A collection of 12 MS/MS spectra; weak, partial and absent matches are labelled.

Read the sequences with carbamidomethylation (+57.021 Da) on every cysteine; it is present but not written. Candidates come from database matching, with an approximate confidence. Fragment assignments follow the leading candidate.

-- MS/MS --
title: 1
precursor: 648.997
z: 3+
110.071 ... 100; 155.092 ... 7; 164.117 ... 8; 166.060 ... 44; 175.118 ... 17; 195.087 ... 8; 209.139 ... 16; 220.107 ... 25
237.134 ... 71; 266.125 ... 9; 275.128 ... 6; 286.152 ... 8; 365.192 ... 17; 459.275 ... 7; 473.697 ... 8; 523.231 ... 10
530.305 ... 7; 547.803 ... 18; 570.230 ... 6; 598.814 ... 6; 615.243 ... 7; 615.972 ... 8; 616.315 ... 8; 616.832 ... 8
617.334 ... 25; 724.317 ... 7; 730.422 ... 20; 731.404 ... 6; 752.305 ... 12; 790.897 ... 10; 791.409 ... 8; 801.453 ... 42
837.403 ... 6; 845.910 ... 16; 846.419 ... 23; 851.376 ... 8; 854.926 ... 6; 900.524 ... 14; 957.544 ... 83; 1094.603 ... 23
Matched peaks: y1 = 175.118, y5 = 530.305, y6 = 617.334, y7 = 730.422, y8 = 801.453, y9 = 900.524, y10 = 957.544, y11 = 1094.603, y11 2+ = 547.803, y15 2+ = 790.897, y16 2+ = 854.926, y17 3+ = 615.972, b2 = 237.134, b3 = 365.192, b7 = 851.376, b9 2+ = 523.231, y2-NH3 = 286.152, y16-NH3 2+ = 846.419, a2 = 209.139, internal HG = 195.087, internal HQ = 266.125, immonium H = 110.071
Match: VHQGYEHHGVALSAGVQR, 0.99
Formula: C84H129N29O25; Calculated mass: 1943.9714 Da; Neutral mass: 1943.969 Da; Residues the ladder does not order: G4-H7, A14-Q17

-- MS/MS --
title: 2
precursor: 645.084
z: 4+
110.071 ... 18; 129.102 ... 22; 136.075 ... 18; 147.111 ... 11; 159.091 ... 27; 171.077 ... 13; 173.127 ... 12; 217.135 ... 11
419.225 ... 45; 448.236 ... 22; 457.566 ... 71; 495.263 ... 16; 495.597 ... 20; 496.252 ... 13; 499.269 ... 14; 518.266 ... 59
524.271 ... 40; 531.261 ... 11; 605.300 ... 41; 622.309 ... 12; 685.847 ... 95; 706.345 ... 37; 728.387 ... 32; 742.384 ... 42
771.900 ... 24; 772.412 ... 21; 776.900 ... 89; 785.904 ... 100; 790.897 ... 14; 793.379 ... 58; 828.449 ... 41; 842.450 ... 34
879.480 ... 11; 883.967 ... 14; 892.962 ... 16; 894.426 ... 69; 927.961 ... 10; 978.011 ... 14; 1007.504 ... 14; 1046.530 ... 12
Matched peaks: y1 = 147.111, y4 = 419.225, y5 = 605.300, y6 = 706.345, y7 = 793.379, y8 = 894.426, y9 = 1007.504, b4 = 496.252, b11 2+ = 685.847, b11 3+ = 457.566, b12 2+ = 742.384, b12 3+ = 495.263, b13 2+ = 785.904, b13 3+ = 524.271, b14 2+ = 842.450, b15 2+ = 892.962, y1-H2O = 129.102, b13-H2O 2+ = 776.900, b15-H2O 2+ = 883.967, b16-NH3 2+ = 927.961, b17-H2O 2+ = 978.011, immonium H = 110.071, immonium W = 159.091, b12 3+ M+1 = 495.597
Match: [Gln->pyro-Glu]-QLRDQPHREVQLSLTSTWGSQK, 0.90
Formula: C111H177N35O36; Calculated mass: 2576.3095 Da; Neutral mass: 2576.307 Da; Residues the ladder does not order: Q1-D4, Q5-Q11, G19-Q21

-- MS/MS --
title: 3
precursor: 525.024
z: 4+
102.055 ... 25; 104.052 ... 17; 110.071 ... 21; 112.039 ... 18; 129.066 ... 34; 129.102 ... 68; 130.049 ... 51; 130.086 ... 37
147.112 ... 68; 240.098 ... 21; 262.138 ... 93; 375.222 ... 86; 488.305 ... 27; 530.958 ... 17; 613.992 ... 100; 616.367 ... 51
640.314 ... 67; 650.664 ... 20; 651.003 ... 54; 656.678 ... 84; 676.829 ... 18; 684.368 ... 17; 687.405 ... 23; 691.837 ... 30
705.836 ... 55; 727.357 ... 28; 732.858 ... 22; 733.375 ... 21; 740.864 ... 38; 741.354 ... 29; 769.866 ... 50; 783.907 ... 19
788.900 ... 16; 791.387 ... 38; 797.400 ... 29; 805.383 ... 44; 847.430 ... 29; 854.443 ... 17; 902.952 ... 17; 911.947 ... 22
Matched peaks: y1 = 147.112, y2 = 262.138, y3 = 375.222, y4 = 488.305, y6 = 616.367, y7 = 687.405, y17 3+ = 613.992, y18 3+ = 656.678, b1 = 130.049, b11 2+ = 640.314, b12 2+ = 705.836, b13 2+ = 741.354, b14 2+ = 769.866, b15 2+ = 805.383, y1-H2O = 129.102, y1-NH3 = 130.086, b2-H2O = 240.098, a1 = 102.055, internal AG = 129.066, immonium M = 104.052, immonium H = 110.071
Match: [Acetyl]-SQSYHRPRPAGMAGAILDK, 0.99
Formula: C90H145N29O27S; Calculated mass: 2096.0585 Da; Neutral mass: 2096.067 Da; Residues the ladder does not order: S3-G11

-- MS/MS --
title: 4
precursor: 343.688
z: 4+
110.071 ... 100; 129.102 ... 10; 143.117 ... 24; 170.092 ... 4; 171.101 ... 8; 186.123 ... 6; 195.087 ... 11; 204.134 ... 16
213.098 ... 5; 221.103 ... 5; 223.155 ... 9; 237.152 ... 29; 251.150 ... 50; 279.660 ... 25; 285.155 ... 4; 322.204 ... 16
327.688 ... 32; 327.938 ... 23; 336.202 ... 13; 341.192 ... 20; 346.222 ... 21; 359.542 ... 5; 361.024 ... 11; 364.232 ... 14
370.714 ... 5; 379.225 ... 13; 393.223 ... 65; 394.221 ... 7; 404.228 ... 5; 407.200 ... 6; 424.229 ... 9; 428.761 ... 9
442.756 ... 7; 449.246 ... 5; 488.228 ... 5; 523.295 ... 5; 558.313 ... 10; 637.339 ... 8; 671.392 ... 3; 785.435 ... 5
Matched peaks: y2 = 204.134, y3 = 341.192, y3 2+ = 171.101, y4 = 488.228, b2 = 251.150, b3 = 364.232, b5 = 558.313, b5 2+ = 279.660, b6 = 671.392, b6 2+ = 336.202, b7 = 785.435, b7 2+ = 393.223, b8 2+ = 442.756, y1-H2O = 129.102, y2-H2O = 186.123, y4-CH4SO = 424.229, y5-CH4SO = 523.295, y6-CH4SO = 637.339, b3-H2O = 346.222, a2 = 223.155, p-CH4SO 4+ = 327.688, internal HG = 195.087, internal GLN = 285.155, immonium H = 110.071, p-CH4SO 4+ M+1 = 327.938
Match: HLLHGLNVM[Oxidation]HGK, 0.99
Formula: C60H98N20O15S; Calculated mass: 1370.7241 Da; Neutral mass: 1370.723 Da; Residues the ladder does not order: H1-L2, H4-G5, G11-K12

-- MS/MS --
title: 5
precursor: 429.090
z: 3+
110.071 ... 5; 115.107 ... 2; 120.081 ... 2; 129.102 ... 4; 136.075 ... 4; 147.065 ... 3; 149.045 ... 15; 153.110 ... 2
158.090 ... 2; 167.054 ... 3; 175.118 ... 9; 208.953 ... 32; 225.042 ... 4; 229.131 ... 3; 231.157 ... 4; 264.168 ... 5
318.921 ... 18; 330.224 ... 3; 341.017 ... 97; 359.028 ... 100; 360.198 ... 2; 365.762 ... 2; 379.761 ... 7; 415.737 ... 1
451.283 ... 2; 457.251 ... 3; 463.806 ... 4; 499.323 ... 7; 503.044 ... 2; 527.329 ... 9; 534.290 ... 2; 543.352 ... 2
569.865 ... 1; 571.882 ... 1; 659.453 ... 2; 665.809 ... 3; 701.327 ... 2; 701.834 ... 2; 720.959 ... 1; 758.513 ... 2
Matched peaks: none made
Match: no peptide assigned
Neutral mass: 1284.248 Da

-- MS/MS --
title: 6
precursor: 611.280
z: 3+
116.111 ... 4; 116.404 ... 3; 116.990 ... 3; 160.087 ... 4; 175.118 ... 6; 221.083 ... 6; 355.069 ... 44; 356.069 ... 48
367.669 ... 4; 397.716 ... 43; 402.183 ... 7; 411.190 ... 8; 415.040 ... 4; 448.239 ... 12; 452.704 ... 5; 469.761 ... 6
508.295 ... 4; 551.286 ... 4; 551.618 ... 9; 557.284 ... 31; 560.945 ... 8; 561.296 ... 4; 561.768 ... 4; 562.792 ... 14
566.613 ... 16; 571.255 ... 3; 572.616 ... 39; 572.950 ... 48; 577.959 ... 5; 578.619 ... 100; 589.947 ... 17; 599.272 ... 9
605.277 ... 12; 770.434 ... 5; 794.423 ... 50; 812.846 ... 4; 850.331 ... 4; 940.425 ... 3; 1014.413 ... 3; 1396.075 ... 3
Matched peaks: none made
Match: unidentified
Neutral mass: 1830.818 Da

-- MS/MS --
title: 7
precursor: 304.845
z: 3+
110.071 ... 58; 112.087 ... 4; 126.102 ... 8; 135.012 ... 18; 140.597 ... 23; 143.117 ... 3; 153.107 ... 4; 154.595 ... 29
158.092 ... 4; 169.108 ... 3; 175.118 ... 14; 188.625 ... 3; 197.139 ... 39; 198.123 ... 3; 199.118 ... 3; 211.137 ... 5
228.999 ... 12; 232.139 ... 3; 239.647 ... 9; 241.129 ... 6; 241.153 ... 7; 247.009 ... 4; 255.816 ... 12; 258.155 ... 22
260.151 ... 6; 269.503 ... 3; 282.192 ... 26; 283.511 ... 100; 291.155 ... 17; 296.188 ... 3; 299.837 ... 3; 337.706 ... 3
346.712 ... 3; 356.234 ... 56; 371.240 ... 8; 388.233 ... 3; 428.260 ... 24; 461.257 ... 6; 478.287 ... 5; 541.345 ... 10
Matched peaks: none made
Match: not identified
Neutral mass: 911.513 Da

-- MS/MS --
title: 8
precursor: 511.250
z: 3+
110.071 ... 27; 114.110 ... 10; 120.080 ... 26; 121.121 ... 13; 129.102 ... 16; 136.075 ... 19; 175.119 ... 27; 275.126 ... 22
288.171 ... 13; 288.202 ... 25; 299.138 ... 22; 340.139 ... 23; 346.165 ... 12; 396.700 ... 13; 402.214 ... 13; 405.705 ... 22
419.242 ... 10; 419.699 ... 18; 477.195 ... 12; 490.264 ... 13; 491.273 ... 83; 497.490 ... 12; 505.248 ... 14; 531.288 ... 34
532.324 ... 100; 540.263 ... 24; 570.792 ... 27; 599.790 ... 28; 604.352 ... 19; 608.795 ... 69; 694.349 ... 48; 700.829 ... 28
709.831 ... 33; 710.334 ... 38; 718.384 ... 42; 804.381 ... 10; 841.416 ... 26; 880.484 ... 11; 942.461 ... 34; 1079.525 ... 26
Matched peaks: y1 = 175.119, y2 = 288.202, y4 = 531.288, y5 = 694.349, y6 = 841.416, b7 2+ = 346.165, b8 2+ = 419.699, p-H2O 3+ = 505.248, immonium F = 120.080, immonium Y = 136.075
Match: SGTDTTKFYENLR, 0.80; alternatively other, 0.20
Neutral mass: 1530.728 Da

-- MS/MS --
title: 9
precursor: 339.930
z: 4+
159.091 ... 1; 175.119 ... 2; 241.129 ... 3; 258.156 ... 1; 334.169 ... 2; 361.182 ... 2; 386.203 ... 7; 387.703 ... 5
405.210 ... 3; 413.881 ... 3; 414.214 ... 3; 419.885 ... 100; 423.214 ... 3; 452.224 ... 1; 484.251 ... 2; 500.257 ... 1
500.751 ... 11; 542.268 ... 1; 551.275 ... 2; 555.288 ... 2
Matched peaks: y1 = 175.119, y3 = 361.182, y6 2+ = 387.703, y7 2+ = 452.224, y8 2+ = 500.751, y8 3+ = 334.169, y9 3+ = 386.203, y10 3+ = 419.885, y4-NH3 = 500.257, internal TR = 258.156, internal TRPE = 484.251, immonium W = 159.091
Match: VTRPEAWRGER, 0.90
Formula: C58H93N21O17; Calculated mass: 1355.7058 Da; Neutral mass: 1355.691 Da; Residues the ladder does not order: A6-R8, G9-E10

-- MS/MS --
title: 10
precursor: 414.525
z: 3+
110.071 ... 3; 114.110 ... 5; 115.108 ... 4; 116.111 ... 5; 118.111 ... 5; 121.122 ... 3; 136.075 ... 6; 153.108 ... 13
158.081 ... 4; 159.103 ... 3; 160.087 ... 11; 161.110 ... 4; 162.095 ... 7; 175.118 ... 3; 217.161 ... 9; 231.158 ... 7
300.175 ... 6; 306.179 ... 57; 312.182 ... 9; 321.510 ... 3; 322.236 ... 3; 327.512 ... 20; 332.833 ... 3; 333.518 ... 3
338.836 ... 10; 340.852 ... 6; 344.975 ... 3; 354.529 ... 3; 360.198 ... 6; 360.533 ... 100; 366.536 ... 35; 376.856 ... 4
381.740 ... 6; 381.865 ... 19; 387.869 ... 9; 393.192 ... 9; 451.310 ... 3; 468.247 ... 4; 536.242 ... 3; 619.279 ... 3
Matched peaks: none made
Match: no peptide assigned
Neutral mass: 1240.553 Da

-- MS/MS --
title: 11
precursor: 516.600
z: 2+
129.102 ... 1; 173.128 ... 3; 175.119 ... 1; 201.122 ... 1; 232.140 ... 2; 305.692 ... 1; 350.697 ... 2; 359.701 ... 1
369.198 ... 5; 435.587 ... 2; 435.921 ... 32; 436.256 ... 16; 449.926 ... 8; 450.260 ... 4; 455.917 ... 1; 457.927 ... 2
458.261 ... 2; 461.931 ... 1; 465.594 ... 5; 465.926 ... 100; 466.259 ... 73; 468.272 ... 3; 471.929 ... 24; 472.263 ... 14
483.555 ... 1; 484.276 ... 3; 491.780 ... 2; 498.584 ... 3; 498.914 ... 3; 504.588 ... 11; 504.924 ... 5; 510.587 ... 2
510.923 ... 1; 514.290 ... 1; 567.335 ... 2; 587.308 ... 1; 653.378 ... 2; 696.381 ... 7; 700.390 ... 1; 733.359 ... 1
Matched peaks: none made
Match: unidentified
Neutral mass: 1031.185 Da

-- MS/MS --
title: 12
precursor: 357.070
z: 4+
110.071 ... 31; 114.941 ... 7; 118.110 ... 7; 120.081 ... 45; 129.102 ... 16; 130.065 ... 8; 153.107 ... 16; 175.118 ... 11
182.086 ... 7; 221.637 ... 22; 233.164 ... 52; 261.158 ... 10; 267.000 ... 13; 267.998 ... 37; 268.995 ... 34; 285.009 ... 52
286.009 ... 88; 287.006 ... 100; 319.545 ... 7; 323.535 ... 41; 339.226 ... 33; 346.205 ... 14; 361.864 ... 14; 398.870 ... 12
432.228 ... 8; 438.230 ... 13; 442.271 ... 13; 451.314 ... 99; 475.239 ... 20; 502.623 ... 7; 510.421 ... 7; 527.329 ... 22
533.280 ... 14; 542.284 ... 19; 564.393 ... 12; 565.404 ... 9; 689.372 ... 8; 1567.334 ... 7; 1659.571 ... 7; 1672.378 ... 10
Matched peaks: none made
Match: none found
Neutral mass: 1424.251 Da

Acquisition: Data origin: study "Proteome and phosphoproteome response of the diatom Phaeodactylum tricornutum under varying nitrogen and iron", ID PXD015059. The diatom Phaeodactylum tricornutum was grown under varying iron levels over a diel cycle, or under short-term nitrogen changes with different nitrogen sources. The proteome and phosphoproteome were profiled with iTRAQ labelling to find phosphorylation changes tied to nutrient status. The enzyme used for digestion was trypsin. The experiment used LTQ Orbitrap Velos as its mass spectrometer.